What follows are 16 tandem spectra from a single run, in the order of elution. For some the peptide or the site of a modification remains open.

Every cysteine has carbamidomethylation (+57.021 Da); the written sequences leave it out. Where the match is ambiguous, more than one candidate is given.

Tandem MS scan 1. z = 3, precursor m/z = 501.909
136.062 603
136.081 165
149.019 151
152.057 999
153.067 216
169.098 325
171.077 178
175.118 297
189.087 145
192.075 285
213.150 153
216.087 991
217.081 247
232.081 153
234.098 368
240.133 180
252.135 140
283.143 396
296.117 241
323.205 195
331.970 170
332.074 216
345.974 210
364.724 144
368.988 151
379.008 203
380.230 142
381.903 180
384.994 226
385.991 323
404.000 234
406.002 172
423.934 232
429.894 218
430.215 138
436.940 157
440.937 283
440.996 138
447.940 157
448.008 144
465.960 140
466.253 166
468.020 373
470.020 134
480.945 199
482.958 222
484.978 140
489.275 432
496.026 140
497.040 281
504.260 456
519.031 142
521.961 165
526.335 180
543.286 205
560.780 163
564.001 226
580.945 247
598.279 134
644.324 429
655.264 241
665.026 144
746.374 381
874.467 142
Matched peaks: {"y5": 489.275, "y12(2+)": 644.324, "y7": 746.374, "y1": 175.118, "b2": 217.081, "a2": 189.087, "y8": 874.467}
Best match: TDPANMKQEAATAR
Match confidence: fairly confident, 90%
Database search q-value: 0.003
Measured neutral mass: 1502.705 Da

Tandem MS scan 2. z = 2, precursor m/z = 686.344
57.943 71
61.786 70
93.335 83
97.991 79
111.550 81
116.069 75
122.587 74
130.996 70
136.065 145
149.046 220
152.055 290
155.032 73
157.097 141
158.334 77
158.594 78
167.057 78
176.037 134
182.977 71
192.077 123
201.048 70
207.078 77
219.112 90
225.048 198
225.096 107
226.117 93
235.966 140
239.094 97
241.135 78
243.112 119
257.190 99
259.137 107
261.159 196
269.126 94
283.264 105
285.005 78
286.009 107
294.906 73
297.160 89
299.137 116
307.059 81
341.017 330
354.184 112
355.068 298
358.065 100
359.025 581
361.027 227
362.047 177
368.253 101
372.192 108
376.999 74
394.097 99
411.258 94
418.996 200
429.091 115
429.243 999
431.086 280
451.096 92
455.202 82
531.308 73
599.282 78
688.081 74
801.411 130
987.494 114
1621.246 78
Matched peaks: {"y5": 429.243, "y3": 261.159, "b2": 157.097, "y9": 801.411, "b4-H2O": 297.160}
Best match: VGTGAGGAGDTVPAGGK
Match confidence: fairly confident, 90%
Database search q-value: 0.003
Measured neutral mass: 1370.673 Da

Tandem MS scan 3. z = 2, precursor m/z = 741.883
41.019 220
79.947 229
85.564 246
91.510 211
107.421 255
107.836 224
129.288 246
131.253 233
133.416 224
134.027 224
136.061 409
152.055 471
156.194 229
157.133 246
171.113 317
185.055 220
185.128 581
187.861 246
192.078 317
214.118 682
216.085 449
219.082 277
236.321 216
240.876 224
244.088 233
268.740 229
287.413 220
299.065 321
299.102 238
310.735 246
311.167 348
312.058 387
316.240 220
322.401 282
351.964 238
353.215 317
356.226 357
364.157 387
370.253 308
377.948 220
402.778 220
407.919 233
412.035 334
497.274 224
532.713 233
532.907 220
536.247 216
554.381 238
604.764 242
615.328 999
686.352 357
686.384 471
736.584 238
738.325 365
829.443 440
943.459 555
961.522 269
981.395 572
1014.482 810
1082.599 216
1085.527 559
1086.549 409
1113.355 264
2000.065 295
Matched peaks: {"y7": 615.328, "y12": 1014.482, "b2": 185.128, "y13": 1085.527, "y11": 943.459, "y8": 686.352, "a2": 157.133}
Best match: LAAAAAADAAAGPSGAAR
Match confidence: fairly confident, 90%
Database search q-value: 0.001
Measured neutral mass: 1481.751 Da

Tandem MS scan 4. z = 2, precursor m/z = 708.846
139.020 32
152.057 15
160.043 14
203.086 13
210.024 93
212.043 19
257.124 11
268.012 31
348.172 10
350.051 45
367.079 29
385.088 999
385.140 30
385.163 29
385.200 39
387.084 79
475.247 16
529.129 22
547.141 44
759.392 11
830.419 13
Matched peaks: {"y5": 475.247, "b2": 203.086, "y9": 759.392}
Best match: MAAGQQAAAAAADAAK
Match confidence: tentative, 60%
Other possibilities: another sequence or form (tentative, 40%)
Measured neutral mass: 1415.677 Da

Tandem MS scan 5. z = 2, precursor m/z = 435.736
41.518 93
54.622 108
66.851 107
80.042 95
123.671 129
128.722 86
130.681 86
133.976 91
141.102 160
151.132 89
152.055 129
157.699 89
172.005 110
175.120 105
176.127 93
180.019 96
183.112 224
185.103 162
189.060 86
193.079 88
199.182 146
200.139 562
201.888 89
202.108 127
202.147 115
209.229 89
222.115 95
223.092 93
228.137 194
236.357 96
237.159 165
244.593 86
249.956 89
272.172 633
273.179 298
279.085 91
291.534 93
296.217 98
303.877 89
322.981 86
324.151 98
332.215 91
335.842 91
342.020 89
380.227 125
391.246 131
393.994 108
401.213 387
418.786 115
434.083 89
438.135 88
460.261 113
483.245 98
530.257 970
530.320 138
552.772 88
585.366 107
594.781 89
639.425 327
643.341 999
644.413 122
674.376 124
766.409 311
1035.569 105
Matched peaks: {"y5": 643.341, "y4": 530.257, "y2": 272.172, "a2": 200.139, "y3": 401.213, "b2": 228.137, "y1": 175.120}
Best match: NLIEEPR
Match confidence: confident, 98%
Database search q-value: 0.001
Measured neutral mass: 869.457 Da

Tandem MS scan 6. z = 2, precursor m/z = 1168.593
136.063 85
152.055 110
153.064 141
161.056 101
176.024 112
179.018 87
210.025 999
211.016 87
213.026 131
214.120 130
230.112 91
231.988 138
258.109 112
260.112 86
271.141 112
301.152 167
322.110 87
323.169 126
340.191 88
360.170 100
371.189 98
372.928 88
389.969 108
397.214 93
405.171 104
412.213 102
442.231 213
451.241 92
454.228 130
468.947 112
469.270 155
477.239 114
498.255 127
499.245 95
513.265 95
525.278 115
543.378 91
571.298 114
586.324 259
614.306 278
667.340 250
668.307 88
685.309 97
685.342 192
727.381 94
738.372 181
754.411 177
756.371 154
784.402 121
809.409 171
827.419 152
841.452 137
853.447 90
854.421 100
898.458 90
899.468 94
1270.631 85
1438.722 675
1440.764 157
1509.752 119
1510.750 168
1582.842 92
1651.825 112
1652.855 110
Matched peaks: {"y16": 1438.722, "b7": 614.306, "y6": 586.324, "b8-H2O": 667.340, "b8": 685.342, "b9-H2O": 738.372, "y8": 754.411, "b10-H2O": 809.409, "y17+i": 1510.750, "b9": 756.371, "b10": 827.419, "y9": 841.452, "b5-H2O": 454.228, "y17": 1509.752, "y19": 1651.825, "internal-PAATA": 412.213, "internal-AGEL": 371.189, "b11+i": 899.468, "b3": 230.112, "b11": 898.458, "y14": 1270.631}
Best match: TAGELAAAAAAPAPASSSSPAPAATAR
Match confidence: fairly confident, 90%
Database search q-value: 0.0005
Measured neutral mass: 2335.171 Da

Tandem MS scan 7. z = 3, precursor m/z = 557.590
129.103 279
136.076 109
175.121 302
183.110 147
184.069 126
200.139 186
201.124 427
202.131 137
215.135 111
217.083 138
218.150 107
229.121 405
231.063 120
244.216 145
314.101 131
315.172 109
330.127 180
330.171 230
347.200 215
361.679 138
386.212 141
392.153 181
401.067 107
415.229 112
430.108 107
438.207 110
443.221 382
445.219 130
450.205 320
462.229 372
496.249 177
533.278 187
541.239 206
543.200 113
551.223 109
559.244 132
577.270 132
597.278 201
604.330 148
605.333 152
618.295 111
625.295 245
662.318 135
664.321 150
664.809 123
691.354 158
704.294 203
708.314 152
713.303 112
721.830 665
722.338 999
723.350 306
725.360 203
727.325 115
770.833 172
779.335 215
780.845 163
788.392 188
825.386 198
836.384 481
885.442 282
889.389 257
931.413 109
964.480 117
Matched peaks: {"y6": 722.338, "y12(2+)": 721.830, "y7": 836.384, "a2": 201.124, "b2": 229.121, "y4": 462.229, "y1": 175.121, "y5": 625.295, "y3-NH3": 330.171, "y3": 347.200, "y13(2+)": 779.335, "b12-H2O(2+)": 704.294, "y13-NH3(2+)": 770.833, "y11(2+)": 664.321, "internal-SE": 217.083, "y6(2+)": 361.679, "y8": 964.480, "b12(2+)": 713.303, "imm(Y)": 136.076, "b8-H2O": 931.413}
Best match: LDDSEFKNPYDTAR
Match confidence: confident, 99%
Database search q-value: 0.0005
Measured neutral mass: 1669.748 Da

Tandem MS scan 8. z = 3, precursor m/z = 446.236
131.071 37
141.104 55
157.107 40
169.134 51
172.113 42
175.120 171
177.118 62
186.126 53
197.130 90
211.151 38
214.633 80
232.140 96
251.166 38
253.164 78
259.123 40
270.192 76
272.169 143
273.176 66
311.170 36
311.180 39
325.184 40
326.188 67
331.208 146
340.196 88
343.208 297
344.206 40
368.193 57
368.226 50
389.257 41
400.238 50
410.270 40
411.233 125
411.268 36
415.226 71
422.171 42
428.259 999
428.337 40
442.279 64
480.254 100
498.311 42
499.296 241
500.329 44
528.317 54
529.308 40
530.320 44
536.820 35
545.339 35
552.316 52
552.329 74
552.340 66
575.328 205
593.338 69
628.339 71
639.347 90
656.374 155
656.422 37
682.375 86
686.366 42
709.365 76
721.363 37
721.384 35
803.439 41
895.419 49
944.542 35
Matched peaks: {"y3": 343.208, "y5": 499.296, "y1": 175.120, "y2": 272.169, "b2-NH3": 253.164, "b5": 709.365, "b2": 270.192, "y6": 628.339, "y4": 442.279, "b7": 895.419, "y1-H2O": 157.107, "internal-GVAP": 325.184}
Best match: LRFYEEGVAPR
Match confidence: confident, 99%
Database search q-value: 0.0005
Measured neutral mass: 1335.686 Da

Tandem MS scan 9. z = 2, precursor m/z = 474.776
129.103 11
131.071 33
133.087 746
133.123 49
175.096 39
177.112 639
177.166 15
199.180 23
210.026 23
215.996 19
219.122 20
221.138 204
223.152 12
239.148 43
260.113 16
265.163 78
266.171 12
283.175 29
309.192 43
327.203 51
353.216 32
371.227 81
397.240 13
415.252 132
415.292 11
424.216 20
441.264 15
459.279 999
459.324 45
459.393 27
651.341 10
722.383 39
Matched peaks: {"y7": 722.383, "a2": 199.180, "y4": 424.216, "y1-H2O": 129.103, "y6": 651.341}
Best match: LLANLGYGK
Match confidence: fairly confident, 90%
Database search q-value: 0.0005
Measured neutral mass: 947.537 Da

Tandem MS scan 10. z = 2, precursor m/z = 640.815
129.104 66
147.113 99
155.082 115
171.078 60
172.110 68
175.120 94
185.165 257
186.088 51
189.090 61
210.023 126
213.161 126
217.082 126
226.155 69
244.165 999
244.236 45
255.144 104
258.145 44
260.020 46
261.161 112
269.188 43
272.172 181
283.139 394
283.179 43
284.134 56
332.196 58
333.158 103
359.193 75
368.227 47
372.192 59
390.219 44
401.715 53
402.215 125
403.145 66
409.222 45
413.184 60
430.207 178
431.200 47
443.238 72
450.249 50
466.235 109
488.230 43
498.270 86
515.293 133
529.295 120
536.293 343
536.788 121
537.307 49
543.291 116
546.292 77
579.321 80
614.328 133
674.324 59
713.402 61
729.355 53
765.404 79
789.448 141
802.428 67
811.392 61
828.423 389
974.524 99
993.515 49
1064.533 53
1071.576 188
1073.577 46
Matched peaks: {"b2": 217.082, "y4": 466.235, "y1": 175.120, "y5": 579.321, "y6": 765.404, "b4": 403.145, "a2": 189.090, "y9": 1064.533, "y8": 993.515, "y3": 409.222}
Best match: SEADLWIGYAR
Match confidence: fairly confident, 90%
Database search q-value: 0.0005
Measured neutral mass: 1279.615 Da

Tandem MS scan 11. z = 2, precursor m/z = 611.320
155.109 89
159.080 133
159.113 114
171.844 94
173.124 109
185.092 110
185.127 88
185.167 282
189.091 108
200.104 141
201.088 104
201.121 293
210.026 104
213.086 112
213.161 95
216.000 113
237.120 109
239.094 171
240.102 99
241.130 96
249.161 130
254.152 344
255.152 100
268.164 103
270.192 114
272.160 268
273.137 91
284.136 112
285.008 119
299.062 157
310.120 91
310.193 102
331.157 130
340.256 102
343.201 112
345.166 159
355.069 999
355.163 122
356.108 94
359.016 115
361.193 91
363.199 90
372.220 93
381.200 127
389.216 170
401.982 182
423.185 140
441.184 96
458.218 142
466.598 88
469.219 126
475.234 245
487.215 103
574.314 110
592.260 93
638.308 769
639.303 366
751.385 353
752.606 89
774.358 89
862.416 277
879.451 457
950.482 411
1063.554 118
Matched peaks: {"y4": 638.308, "y6": 879.451, "y7": 950.482, "y5": 751.385, "b3-H2O": 254.152, "y6-NH3": 862.416, "b3": 272.160, "y3": 475.234, "y3-NH3": 458.218, "y8": 1063.554, "b4": 343.201, "y2": 361.193}
Best match: ASLAQLYNWR
Match confidence: confident, 99%
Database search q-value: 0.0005
Measured neutral mass: 1220.625 Da

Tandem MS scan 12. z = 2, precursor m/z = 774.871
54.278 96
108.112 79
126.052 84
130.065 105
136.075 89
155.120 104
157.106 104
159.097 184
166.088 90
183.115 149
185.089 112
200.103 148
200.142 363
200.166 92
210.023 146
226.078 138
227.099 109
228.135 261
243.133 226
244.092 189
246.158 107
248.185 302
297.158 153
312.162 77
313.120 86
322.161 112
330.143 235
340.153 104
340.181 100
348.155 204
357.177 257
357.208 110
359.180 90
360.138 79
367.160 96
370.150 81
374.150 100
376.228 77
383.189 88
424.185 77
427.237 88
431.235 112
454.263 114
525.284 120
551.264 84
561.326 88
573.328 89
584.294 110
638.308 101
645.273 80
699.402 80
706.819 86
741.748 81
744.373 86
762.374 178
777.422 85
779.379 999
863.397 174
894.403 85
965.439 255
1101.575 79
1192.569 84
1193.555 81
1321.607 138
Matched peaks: {"y6": 779.379, "a2": 200.142, "b2": 228.135, "b3": 357.177, "y8": 965.439, "internal-PSY-H2O": 330.143, "internal-PSY": 348.155, "y11": 1321.607, "b5": 584.294, "y2": 246.158, "y1-H2O": 157.106, "b3-NH3": 340.153, "b6-NH3": 638.308, "imm(Y)": 136.075, "y7": 894.403, "y10": 1192.569}
Best match: NLENLADPSYWAR
Match confidence: confident, 99%
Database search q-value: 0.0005
Measured neutral mass: 1547.727 Da

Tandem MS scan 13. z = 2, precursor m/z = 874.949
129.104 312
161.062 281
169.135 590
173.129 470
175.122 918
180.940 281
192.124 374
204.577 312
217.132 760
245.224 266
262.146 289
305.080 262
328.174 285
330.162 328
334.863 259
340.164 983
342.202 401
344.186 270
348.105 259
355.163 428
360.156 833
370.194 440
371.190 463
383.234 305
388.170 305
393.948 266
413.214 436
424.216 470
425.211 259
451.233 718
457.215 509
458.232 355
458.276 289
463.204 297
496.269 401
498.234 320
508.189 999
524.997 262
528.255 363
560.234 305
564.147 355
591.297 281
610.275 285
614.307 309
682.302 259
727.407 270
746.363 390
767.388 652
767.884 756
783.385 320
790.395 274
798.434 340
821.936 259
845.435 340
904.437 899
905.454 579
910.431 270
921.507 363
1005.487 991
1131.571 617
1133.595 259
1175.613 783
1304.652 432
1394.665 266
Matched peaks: {"y8": 1005.487, "y1": 175.122, "y7": 904.437, "y10": 1175.613, "y3": 451.233, "y11": 1304.652, "b8": 845.435, "b3-H2O": 328.174}
Best match: IMTVEGLTPEQVFER
Match confidence: fairly confident, 90%
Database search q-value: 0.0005
Measured neutral mass: 1747.883 Da

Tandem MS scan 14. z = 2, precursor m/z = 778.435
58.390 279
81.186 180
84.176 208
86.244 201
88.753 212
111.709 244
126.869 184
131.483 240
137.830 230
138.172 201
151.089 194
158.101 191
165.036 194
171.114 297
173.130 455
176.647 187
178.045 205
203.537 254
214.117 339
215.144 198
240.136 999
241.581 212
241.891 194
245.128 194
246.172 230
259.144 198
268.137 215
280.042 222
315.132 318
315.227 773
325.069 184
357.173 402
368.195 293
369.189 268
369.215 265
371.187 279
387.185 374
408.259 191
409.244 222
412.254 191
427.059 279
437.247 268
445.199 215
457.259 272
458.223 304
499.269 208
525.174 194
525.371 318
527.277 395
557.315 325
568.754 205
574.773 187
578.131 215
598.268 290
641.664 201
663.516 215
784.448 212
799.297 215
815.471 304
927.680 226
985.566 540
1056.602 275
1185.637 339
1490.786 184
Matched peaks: {"b3-H2O": 240.136, "y10": 985.566, "y12": 1185.637, "y8": 815.471, "b2": 171.114, "y11": 1056.602, "y4-NH3": 457.259}
Best match: IGSLEAGLAAAQDLVK
Match confidence: fairly confident, 90%
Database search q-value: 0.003
Measured neutral mass: 1554.855 Da

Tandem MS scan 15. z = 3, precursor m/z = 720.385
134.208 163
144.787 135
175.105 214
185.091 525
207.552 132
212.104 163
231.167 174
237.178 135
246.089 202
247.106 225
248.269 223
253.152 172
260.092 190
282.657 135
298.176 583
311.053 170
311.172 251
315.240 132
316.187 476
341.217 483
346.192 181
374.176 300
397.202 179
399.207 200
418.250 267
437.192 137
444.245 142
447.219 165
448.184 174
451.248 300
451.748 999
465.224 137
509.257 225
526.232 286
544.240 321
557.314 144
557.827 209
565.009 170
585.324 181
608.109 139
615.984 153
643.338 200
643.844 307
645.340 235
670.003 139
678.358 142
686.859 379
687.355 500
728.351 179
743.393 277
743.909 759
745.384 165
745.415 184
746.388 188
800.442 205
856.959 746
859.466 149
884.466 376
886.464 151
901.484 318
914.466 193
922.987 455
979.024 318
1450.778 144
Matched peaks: {"y16(2+)": 856.959, "b3-H2O": 298.176, "b2-H2O": 185.091, "y6-H2O": 687.355, "internal-NLL": 341.217, "b3": 316.187, "y13(2+)": 686.859, "y8-NH3": 884.466, "b5-NH3": 544.240, "y8": 901.484, "y18(2+)": 979.024, "y12(2+)+i": 643.844, "y8(2+)": 451.248, "y14(2+)": 743.393, "y3": 418.250, "a2": 175.105, "y12(2+)": 643.338, "b9-NH3": 914.466, "b4": 447.219, "y10(2+)": 557.314, "y13-NH3(2+)": 678.358}
Best match: TTLMNLLSGDIVPVTGESRR
Match confidence: fairly confident, 90%
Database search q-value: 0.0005
Measured neutral mass: 2158.133 Da

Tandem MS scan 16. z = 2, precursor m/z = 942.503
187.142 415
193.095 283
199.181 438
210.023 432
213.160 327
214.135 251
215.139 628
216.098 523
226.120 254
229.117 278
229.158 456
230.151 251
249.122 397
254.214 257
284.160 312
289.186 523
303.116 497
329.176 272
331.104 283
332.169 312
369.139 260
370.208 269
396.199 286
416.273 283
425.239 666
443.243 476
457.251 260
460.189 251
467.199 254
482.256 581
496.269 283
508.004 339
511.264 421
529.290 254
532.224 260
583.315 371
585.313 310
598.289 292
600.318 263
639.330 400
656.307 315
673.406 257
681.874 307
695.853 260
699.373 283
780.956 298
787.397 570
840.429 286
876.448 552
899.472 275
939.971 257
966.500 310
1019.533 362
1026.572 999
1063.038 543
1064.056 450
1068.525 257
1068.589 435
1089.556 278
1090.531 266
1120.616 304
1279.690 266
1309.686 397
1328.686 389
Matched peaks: {"y10": 1026.572, "b4-H2O": 425.239, "b2": 215.139, "b7": 787.397, "y3": 289.186, "b4": 443.243, "internal-PGGWL": 511.264, "a2": 187.142, "y13": 1328.686, "b8-H2O": 840.429, "internal-QVAA": 370.208, "internal-APG": 226.120}
Best match: TLLDLCAAPGGWLQVAAK
Match confidence: fairly confident, 90%
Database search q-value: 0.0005
Measured neutral mass: 1882.991 Da

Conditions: Taxonomy: Chlamydomonas reinhardtii. Sample conditions: strain: CC-503 cw92 mt+; material: cells; extract: nuclear proteins; medium: TAP medium; time: 24 h. Peptides were produced with trypsin as the protease. The instrument was maXis.